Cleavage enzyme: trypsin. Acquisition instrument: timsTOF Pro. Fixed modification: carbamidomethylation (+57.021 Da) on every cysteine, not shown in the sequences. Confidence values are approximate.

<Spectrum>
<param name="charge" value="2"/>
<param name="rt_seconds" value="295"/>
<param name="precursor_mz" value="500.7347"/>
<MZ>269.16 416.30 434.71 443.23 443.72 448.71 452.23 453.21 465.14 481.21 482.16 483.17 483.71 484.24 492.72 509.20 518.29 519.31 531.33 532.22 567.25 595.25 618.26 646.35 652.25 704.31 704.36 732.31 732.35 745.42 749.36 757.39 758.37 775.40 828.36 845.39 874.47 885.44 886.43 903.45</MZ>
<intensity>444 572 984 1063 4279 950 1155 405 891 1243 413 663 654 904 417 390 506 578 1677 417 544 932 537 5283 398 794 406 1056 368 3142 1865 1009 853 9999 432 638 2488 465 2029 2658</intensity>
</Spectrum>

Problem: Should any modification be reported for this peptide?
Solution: No, none.

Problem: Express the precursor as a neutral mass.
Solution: Applying (m/z − 1.00728) × 2 yields 999.455 Da.

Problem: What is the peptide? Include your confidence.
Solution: NHDDLHLH
Confidence: 98%

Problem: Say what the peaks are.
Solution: [(269.16, "y2"), (519.31, "y4"), (749.36, "y6"), (886.43, "y7"), (443.72, "y7++"), (482.16, "b4"), (595.25, "b5"), (732.31, "b6"), (845.39, "b7"), (434.71, "y7-H2O++"), (465.14, "b4-NH3"), (828.36, "b7-NH3"), (567.25, "a5"), (704.31, "a6"), (481.21, "internal-HDDL")]

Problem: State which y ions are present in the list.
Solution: y2, y4, y6 and y7.

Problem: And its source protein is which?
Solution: C2 domain-containing protein (EDS130_LOCUS28705, A0A815GKV9, Adineta ricciae), residues 65 to 72; it is shared, with other genes numbering 1.

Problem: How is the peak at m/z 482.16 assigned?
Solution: Ion b4 is the peak at m/z 482.16: the first 4 residues (NHDD), charge 1+.

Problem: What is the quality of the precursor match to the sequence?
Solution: The calculated m/z equals 500.7334; accordingly, the error equals +2.6 ppm.